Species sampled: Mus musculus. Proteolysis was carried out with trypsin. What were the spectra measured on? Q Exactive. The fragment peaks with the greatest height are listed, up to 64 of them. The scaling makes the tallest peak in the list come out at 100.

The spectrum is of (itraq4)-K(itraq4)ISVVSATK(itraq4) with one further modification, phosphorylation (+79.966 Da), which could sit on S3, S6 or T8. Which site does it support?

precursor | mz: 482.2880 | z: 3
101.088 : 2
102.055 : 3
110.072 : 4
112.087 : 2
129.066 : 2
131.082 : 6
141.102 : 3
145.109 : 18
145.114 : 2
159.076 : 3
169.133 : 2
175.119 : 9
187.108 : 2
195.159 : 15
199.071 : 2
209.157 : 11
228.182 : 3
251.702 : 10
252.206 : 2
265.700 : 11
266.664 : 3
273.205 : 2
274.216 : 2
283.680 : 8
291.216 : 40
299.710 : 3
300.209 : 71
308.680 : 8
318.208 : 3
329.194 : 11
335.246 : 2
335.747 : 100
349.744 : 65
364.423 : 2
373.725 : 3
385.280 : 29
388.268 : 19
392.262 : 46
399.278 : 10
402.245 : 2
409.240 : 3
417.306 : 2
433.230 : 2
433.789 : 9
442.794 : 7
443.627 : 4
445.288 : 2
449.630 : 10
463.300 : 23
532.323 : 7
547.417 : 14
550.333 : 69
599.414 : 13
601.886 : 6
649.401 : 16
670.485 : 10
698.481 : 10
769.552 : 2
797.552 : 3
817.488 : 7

The location is S3: (itraq4)-K(itraq4)IS(ph)VVSATK(itraq4). Putting the modification on S3 matches y4 at 550.333 and y5 at 649.401; putting it on S6 does not. Checked against y2 at 392.262, y3 at 463.300 and y4 at 550.333: S3 fits, no fit for T8.

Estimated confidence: 0.99
Peak labels: 131.082 is internal SA-CO; 145.109 is tag ion; 159.076 is internal SA; 187.108 is internal VS; 209.157 is b1(2+); 265.700 is b2(2+); 266.664 is y4-H2O(2+); 273.205 is y1-H2O; 291.216 is y1; 300.209 is b3-H3PO4(2+); 349.744 is b4-H3PO4(2+); 392.262 is y2; 399.278 is b5-H3PO4(2+); 417.306 is b1; 442.794 is b6-H3PO4(2+); 445.288 is y3-H2O; 449.630 is precursor-H3PO4(3+); 463.300 is y3; 532.323 is y4-H2O; 550.333 is y4; 599.414 is b3-H3PO4; 649.401 is y5; 698.481 is b4-H3PO4; 797.552 is b5-H3PO4; 817.488 is y7-H3PO4